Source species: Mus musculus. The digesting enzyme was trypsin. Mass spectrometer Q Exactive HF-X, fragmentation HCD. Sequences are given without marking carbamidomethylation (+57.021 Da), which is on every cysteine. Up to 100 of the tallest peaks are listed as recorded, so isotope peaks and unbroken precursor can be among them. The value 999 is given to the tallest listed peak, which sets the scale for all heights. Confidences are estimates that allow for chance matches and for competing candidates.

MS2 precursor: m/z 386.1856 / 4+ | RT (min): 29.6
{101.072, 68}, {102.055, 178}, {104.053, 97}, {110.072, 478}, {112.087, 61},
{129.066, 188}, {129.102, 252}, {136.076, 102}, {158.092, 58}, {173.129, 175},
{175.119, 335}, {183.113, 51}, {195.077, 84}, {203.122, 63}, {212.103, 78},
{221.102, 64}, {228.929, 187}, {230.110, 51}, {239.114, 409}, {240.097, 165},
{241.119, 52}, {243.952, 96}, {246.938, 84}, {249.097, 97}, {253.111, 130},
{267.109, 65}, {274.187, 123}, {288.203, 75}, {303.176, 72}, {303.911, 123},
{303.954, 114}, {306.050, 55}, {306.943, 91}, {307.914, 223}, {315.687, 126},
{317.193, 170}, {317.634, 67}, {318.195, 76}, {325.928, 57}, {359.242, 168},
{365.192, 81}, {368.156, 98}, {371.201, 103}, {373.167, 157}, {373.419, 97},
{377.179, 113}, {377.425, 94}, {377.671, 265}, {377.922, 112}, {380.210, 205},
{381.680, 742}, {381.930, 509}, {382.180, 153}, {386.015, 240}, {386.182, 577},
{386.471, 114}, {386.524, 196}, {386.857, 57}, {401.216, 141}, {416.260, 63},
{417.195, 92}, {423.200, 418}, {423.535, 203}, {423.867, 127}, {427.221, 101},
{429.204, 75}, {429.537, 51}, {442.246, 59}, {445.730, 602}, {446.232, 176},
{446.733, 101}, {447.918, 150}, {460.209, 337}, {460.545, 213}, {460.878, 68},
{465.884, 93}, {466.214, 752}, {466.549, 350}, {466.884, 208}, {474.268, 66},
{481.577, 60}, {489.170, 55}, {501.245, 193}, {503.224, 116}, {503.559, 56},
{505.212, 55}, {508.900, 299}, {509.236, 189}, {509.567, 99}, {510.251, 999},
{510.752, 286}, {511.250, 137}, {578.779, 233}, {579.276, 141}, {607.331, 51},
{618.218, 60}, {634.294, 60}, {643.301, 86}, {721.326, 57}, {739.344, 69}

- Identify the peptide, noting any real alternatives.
  QQEHEMERDAIR 99%

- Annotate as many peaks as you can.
  175.119 y1 +R | 288.203 y2 +I | 359.242 y3 +A | 474.268 y4 +D | 315.687 y5(2+) +R | 380.210 y6(2+) +E | 445.730 y7(2+) +M | 510.251 y8(2+) +E | 578.779 y9(2+) +H | 643.301 y10(2+) +E | 429.204 y10(3+) | 158.092 y1-NH3 | 371.201 y6-H2O(2+) | 501.245 y8-H2O(2+) | 634.294 y10-H2O(2+) | 239.114 b2-H2O | 240.097 b2-NH3 | 368.156 b3-H2O | 505.212 b4-H2O | 253.111 b4-H2O(2+) | 317.634 b5-H2O(2+) | 101.072 a1 | 381.680 precursor-H2O(4+) | 381.930 precursor-NH3(4+) | 386.182 precursor(4+) | 249.097 internal-EH-H2O | 267.109 internal-EH | 417.195 internal-MER | 102.055 immonium E | 104.053 immonium M | 110.072 immonium H | 112.087 immonium R-NH3 | 382.180 precursor-NH3(4+)+i | 429.537 y10(3+)+i | 446.232 y7(2+)+i | 446.733 y7(2+)+2i | 510.752 y8(2+)+i | 511.250 y8(2+)+2i | 579.276 y9(2+)+i

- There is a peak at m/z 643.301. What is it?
  m/z 643.301, ion y10(2+), the last 10 residues (EHEMERDAIR), charge 2+.

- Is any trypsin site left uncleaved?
  The number of missed sites is 1: after R8.